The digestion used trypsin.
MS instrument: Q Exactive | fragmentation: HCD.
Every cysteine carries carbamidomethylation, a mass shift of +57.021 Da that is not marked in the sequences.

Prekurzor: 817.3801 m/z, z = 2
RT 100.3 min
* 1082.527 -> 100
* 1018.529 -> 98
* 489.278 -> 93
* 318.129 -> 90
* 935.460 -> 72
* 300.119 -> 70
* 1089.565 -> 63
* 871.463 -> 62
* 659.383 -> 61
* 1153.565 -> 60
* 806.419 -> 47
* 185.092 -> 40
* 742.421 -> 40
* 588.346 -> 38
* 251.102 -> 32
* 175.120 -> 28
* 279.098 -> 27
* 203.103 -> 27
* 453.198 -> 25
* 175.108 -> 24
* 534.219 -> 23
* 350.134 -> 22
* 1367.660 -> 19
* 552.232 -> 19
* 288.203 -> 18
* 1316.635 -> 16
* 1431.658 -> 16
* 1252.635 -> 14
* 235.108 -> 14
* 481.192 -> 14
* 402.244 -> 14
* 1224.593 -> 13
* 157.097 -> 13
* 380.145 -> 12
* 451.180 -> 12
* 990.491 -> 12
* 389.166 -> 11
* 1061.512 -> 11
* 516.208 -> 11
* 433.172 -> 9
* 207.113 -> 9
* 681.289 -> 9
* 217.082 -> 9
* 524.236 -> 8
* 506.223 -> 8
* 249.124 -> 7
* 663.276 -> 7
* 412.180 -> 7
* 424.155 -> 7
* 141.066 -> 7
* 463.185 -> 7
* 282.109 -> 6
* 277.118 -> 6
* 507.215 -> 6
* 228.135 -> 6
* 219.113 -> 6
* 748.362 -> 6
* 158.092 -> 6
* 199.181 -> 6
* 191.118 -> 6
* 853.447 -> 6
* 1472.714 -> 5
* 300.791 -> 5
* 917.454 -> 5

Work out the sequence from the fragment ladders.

Converting the precursor at m/z 817.3801 (2+) to neutral mass gives 1632.746 Da.

Here is the y series, read from the C-terminus and starting from water plus a proton (19.018):
y1 175.120: +156.102 = R
y2 288.203: +113.083 = L/I
y3 402.244: +114.041 = N
y4 489.278: +87.034 = S
y5 588.346: +99.068 = V
y6 659.383: +71.037 = A
y7 806.419: +147.036 = M(+15.99)
y8 935.460: +129.041 = E
y9 1082.527: +147.067 = F
y10 1153.565: +71.038 = A
y11 1316.635: +163.070 = Y
y12 1431.658: +115.023 = D
Spacing between the final y ion and MH+: 202.09 = a mass that would fit A + M, or T + T

b ladder, read from the N-terminal end, beginning with a proton (1.007):
b2 203.103: +202.096 = a mass that would fit A + M, or T + T
b3 318.129: +115.026 = D
b4 481.192: +163.063 = Y
b5 552.232: +71.040 = A

Putting the steps together: <202.096>DYAFEM[+15.9949]AVSNLR. This is not a full sequence. Any L could be I.

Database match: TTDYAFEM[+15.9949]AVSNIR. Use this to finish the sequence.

202.096: TT, 202.095 by calculation
Peptide mass: 1632.745 Da (calculated).

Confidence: 0.99
Assigned peaks: 175.12 -> y1+, 288.20 -> y2+, 402.24 -> y3+, 489.28 -> y4+, 588.35 -> y5+, 659.38 -> y6+, 806.42 -> y7+, 935.46 -> y8+, 1082.53 -> y9+, 1153.57 -> y10+, 1316.64 -> y11+, 1431.66 -> y12+, 203.10 -> b2+, 318.13 -> b3+, 481.19 -> b4+, 552.23 -> b5+, 158.09 -> y1-NH3+, 742.42 -> y7-CH4SO+, 871.46 -> y8-CH4SO+, 917.45 -> y8-H2O+, 1018.53 -> y9-CH4SO+, 1089.57 -> y10-CH4SO+, 1252.64 -> y11-CH4SO+, 1367.66 -> y12-CH4SO+, 185.09 -> b2-H2O+, 300.12 -> b3-H2O+, 463.19 -> b4-H2O+, 534.22 -> b5-H2O+, 681.29 -> b6-H2O+, 175.11 -> a2+, 453.20 -> a4+, 524.24 -> a5+, 191.12 -> internal AF-CO, 207.11 -> internal YA-CO, 217.08 -> internal TD, 219.11 -> internal AF, 228.14 -> internal NI, 235.11 -> internal YA, 249.12 -> internal FE-CO, 251.10 -> internal DY-CO, 277.12 -> internal FE, 279.10 -> internal DY, 350.13 -> internal DYA, 380.15 -> internal TDY, 424.16 -> internal FEM[+15.9949], 451.18 -> internal TDYA